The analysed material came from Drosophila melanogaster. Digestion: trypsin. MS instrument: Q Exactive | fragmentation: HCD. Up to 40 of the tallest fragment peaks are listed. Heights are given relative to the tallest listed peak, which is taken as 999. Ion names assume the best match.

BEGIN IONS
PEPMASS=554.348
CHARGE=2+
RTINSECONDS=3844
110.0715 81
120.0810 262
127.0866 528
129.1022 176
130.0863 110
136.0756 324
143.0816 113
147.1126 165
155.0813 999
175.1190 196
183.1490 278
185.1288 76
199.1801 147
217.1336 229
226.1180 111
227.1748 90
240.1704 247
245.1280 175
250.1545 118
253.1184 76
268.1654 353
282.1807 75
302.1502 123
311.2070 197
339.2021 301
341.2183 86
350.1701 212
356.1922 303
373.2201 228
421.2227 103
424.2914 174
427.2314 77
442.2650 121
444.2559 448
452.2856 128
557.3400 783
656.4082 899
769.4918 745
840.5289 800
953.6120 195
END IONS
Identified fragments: {"y1": 175.1190, "y3": 373.2201, "y4": 444.2559, "y5": 557.3400, "y6": 656.4082, "y7": 769.4918, "y8": 840.5289, "y9": 953.6120, "b2": 155.0813, "b3": 268.1654, "b4": 339.2021, "b5": 452.2856, "y3-NH3": 356.1922, "y4-NH3": 427.2314, "b3-H2O": 250.1545, "a2": 127.0866, "a3": 240.1704, "a4": 311.2070, "a5": 424.2914, "internal-IA": 185.1288, "internal-PIA": 282.1807}
Top hit: GPIALVLAPTR
Estimated probability: 0.99
Not ruled out: nothing close
Molecular formula: C51H90N14O13
Calculated monoisotopic mass: 1106.6812 Da
Backbone bonds with an ion: 8 of 10
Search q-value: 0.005
Termini: one end was not made by the enzyme